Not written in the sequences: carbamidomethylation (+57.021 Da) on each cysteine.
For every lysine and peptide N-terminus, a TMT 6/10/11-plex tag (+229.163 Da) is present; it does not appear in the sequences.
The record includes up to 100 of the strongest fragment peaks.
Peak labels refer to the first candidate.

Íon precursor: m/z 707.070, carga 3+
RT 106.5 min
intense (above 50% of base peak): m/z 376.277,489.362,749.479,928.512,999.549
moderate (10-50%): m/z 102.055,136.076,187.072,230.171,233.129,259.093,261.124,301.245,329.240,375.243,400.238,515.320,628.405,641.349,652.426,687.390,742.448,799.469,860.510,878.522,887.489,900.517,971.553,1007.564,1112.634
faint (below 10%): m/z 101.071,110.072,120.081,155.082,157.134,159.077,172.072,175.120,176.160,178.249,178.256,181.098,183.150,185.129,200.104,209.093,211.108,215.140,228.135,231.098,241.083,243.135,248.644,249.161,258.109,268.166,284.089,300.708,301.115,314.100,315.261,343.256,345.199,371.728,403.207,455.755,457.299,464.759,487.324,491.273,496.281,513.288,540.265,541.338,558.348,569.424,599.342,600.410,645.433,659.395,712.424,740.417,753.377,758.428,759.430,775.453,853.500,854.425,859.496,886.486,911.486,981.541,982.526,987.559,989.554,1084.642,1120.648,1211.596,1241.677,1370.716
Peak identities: 102.055 = immonium E, 136.076 = immonium Y, 157.134 = int. AI-28, 159.077 = int. GE-28, 172.072 = int. NG, 185.129 = int. AI, 187.072 = int. GE, 215.140 = int. IE-28, 228.135 = int. IN, 230.171 = intact tag, 231.098 = int. EE-28, 233.129 = int. PY-28, 241.083 = int. EE-18, 243.135 = int. IE, 258.109 = int. GEA, 259.093 = int. EE, 261.124 = int. PY, 301.115 = int. NGE, 301.245 = a1, 329.240 = b1, 375.243 = y4^2+, 376.277 = y1, 487.324 = a2, 489.362 = y2, 515.320 = b2, 600.410 = a3, 628.405 = b3, 652.426 = y3, 742.448 = b4, 749.479 = y4, 799.469 = b5, 860.510 = y5-18, 878.522 = y5, 900.517 = a6, 911.486 = b6-17, 928.512 = b6, 971.553 = a7, 981.541 = b7-18, 982.526 = b7-17, 989.554 = y6-18, 999.549 = b7, 1007.564 = y6, 1084.642 = a8, 1112.634 = b8, 1120.648 = y7, 1241.677 = b9, 1370.716 = b10
Possible peptides: {"VWINGEAIEEPYLK": "99%"}
Calculated mass: 2118.1767 Da
Backbone bonds with an ion: 13 of 13
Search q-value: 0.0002
Order not shown by the fragments: none

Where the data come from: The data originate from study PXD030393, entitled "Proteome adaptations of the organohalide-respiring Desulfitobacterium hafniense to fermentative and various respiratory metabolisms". Source species: Desulfitobacterium hafniense DCB-2. The sample: strain: DCB-2; material: cells; extract: OFF-Gel peptide fraction; fraction: 02. Digested with trypsin. Tandem mass spectra were obtained on Orbitrap Fusion Lumos by means of HCD fragmentation.